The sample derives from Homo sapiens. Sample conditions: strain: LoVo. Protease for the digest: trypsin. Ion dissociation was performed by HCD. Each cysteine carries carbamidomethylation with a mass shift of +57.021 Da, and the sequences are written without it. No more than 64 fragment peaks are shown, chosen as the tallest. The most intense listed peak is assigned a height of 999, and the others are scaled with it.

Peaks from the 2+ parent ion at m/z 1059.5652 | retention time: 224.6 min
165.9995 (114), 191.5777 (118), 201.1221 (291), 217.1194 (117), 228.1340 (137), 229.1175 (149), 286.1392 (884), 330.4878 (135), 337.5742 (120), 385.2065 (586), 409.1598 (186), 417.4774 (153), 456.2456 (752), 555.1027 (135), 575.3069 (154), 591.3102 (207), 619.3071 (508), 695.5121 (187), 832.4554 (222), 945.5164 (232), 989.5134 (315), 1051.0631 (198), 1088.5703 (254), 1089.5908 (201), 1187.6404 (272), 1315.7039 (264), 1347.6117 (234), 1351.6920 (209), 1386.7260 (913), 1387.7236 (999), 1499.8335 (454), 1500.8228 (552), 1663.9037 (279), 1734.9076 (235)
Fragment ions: y8 at 989.5134 | y9 +V at 1088.5703 | y10 +V at 1187.6404 | y11 +Q at 1315.7039 | y12 +A at 1386.7260 | y13 +I at 1499.8335 | y17++ at 945.5164 | b2 +DL at 229.1175 | b3 +G at 286.1392 | b4 +V at 385.2065 | b5 +A at 456.2456 | b6 +Y at 619.3071 | a2 at 201.1221 | a6 at 591.3102 | parent-NH3++ at 1051.0631 | int. QV at 228.1340 | y12 iso1 at 1387.7236
Peptide matches:
1) DLGVAYIAQVVNHLYSEVK (99%)
Molecular formula: C97H152N24O29
Theoretical neutral mass: 2117.1157 Da
Precursor error: +0.1 ppm
Explained intensity: 69%
Bonds covered: 10 of 18
Organism: Homo sapiens
Observed mass: 2117.116 Da
Residues whose order the peaks leave open: D1-L2, N12-K19